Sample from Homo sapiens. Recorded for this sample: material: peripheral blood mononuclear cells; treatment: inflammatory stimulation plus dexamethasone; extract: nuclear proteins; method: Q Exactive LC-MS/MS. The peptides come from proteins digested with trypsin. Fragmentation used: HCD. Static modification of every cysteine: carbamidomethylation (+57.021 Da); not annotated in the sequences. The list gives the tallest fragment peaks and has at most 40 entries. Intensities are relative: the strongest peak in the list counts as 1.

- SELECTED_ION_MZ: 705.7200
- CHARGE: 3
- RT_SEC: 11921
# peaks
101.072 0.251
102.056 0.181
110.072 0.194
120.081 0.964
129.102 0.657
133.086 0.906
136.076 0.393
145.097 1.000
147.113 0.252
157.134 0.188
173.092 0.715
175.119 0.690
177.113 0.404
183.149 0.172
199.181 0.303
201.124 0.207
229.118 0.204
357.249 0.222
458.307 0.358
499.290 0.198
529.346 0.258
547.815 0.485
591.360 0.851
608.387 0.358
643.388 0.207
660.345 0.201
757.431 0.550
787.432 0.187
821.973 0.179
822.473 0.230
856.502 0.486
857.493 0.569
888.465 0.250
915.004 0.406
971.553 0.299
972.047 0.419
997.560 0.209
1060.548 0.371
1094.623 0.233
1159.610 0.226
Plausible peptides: {"TALDAFGRIDVVVNNAGILR at M+1": "90%"}
Mods: none; Theoretical neutral mass: 2113.1644 Da; Cleavages seen: 12 of 19; Source protein: Peroxisomal multifunctional enzyme type 2 (HSD17B4, P51659); Protein's organism: Homo sapiens; Precursor neutral mass: 2114.138 Da (M+1 peak); Order not shown by the fragments: T1-A2, F6-D10, G17-L19
Assigned peaks: 120.081 imm F | 145.097 a2 | 173.092 b2 | 175.119 y1 | 201.124 LD-28 internal | 229.118 LD internal | 458.307 y4 | 529.346 y5 | 643.388 y6 | 757.431 y7 | 821.973 y15(2+) | 822.473 y15(2+) iso1 | 856.502 y8 | 857.493 y16(2+) | 915.004 y17(2+) | 971.553 y18(2+) | 972.047 y18(2+) iso1 | 1060.548 b10 | 1159.610 b11